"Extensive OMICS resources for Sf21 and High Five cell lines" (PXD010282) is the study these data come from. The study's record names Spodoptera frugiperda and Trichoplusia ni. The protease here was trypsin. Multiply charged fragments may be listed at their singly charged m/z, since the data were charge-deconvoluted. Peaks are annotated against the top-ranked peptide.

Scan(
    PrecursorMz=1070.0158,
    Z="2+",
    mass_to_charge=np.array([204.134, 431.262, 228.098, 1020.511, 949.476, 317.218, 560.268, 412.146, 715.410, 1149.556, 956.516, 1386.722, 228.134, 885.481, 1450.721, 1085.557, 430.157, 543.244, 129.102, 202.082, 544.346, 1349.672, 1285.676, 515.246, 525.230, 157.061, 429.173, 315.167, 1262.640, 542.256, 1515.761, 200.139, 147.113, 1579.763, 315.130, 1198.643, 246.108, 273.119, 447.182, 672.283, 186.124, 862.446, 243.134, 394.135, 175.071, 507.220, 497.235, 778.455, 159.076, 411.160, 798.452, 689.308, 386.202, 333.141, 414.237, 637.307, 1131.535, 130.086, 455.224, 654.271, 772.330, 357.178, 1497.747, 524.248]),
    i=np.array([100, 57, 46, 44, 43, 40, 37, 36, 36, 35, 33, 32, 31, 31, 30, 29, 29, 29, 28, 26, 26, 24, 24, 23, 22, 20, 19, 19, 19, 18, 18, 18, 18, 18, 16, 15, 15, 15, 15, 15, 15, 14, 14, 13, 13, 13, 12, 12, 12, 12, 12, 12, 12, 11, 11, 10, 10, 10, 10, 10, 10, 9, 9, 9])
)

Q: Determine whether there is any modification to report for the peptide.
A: Yes. Present: oxidation on M14.

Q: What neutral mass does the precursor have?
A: (m/z − 1.00728) × 2 = 2138.017 Da.

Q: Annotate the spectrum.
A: 147.113 y1, 204.134 y2, 317.218 y3, 431.262 y4, 544.346 y5, 715.410 y7, 862.446 y8, 949.476 y9, 1020.511 y10, 1149.556 y11, 1262.640 y12, 1349.672 y13, 1450.721 y14, 1579.763 y15, 175.071 b2, 246.108 b3, 333.141 b4, 447.182 b5, 560.268 b6, 689.308 b7, 129.102 y1-H2O, 130.086 y1-NH3, 186.124 y2-H2O, 414.237 y4-NH3, 798.452 y8-CH4SO, 885.481 y9-CH4SO, 956.516 y10-CH4SO, 1085.557 y11-CH4SO, 1198.643 y12-CH4SO, 1285.676 y13-CH4SO, 1386.722 y14-CH4SO, 1515.761 y15-CH4SO, 157.061 b2-H2O, 228.098 b3-H2O, 315.130 b4-H2O, 429.173 b5-H2O, 430.157 b5-NH3, 542.256 b6-H2O, 543.244 b6-NH3, 672.283 b7-NH3, 159.076 int(SA), 200.139 int(NL-CO), 202.082 int(SN), 228.134 int(NL), 243.134 int(LE), 273.119 int(ASN), 315.167 int(SNL), 357.178 int(NLE), 386.202 int(ASNL)

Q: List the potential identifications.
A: SSASNLETSLEASM[Oxidation]GNLNIGK [0.99]

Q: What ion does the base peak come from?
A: Ion y2 is the peak at m/z 204.134: the last 2 residues (GK), charge 1+.